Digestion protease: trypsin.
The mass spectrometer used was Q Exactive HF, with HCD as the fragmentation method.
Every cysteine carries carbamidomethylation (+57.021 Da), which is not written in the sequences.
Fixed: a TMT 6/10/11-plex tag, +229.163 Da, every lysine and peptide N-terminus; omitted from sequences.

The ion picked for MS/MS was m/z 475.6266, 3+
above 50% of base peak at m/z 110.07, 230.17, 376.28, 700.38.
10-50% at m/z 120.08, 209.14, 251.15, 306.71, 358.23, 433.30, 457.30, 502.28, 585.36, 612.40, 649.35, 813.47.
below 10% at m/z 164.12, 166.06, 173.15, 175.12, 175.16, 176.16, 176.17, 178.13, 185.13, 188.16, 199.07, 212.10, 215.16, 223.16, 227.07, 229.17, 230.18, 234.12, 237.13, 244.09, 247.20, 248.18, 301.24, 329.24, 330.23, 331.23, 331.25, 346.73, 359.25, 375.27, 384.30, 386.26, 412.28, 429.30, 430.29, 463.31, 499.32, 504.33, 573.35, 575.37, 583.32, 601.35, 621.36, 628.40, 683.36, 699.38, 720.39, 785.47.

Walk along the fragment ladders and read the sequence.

A precursor at m/z 475.6266 with charge 3+ means a neutral mass of 1423.858 Da.

b series, N-terminal residue first, counted from a proton (1.007):
b1 358.23: +357.22 = Q with the terminal +229.16
b2 457.30: +99.07 = V
b3 585.36: +128.06 = Q
b4 700.38: +115.02 = D
b5 813.47: +113.09 = L/I
Last b -> MH+ - H2O (whole peptide): 593.38 = a gap (residues unknown)

Together the steps give QVQDL[593.38 Da], with each open stretch written as its mass. Read L as L or I.

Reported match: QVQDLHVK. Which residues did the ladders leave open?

HVK(tmt) accounts for the 593.38 gap (calc. 593.385).
Whole peptide: calculated 1423.855 Da, measured 1423.858.

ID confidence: fairly confident
Peak annotations: 110.07: Imm-H; 209.14: int. HV-CO; 223.16: int. LH-CO; 230.17: cleaved tag; 237.13: int. HV; 244.09: int. QD; 251.15: int. LH; 306.71: y3++; 330.23: a1+; 358.23: b1+; 359.25: y1-NH3+; 376.28: y1+; 429.30: a2+; 457.30: b2+; 585.36: b3+; 612.40: y3+; 683.36: b4-NH3+; 700.38: b4+; 785.47: a5+; 813.47: b5+